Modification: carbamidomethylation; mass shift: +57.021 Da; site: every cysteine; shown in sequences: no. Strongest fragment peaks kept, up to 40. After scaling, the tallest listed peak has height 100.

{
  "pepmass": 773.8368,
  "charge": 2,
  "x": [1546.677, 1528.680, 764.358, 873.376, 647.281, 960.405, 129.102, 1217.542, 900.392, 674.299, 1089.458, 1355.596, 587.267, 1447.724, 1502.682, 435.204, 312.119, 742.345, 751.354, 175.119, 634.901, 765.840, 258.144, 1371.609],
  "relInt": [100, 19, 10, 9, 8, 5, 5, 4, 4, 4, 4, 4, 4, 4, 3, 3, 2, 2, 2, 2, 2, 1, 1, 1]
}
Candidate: (ac)-GTEKESPEPDCQK [99%]
Theoretical neutral mass: 1545.6617 Da
Backbone bonds with an ion: 6 of 12
Protein's organism: Homo sapiens
Precursor neutral mass: 1545.659 Da
Order not fixed by the main ion series: G1-E3, P7-E8, P9-D10, C11-K13
Peak labels: 129.102: y1-18; 258.144: y2-17; 312.119: b3-18; 435.204: y3; 587.267: b5; 647.281: y5; 674.299: b6; 873.376: y7; 900.392: b8; 960.405: y8; 1089.458: y9; 1217.542: y10; 1546.677: precursor

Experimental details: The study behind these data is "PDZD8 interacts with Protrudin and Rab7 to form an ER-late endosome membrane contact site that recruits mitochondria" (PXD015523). The sample was taken from Homo sapiens. Proteins were subjected to digestion with trypsin. Instrument used: Q Exactive Plus. Peaks come from MaxQuant's processed lists, in which most multiply charged fragments are given as 1+.